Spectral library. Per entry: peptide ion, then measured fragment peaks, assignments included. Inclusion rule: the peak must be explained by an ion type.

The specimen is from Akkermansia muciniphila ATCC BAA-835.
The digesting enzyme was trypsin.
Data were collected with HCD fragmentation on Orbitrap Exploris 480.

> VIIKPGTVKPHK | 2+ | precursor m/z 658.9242
129.10=391 = y1-18
147.11=14 = y1
185.16=146 = a2
213.16=347 = b2
235.12=48 = int(PH)
242.19=268 = int(IK)
284.17=33 = y2
326.24=78 = b3
355.20=39 = int(PGTV)
363.21=33 = y3-18
381.22=199 = y3
423.25=35 = y8-18^2
432.26=95 = y8^2
454.34=12 = b4
483.29=108 = int(PGTVK)
487.30=43 = y9-18^2
496.31=151 = y9^2
509.32=36 = y4
552.85=79 = y10^2
585.87=52 = b11^2
609.39=37 = y11^2
649.92=64 = parent-18^2
766.45=42 = y7
808.53=17 = b8
845.50=102 = y8-18
863.51=1000 = y8
936.62=57 = b9
973.59=18 = y9-18
991.60=130 = y9
1104.69=104 = y10
Assignment confidence: near certain, 99%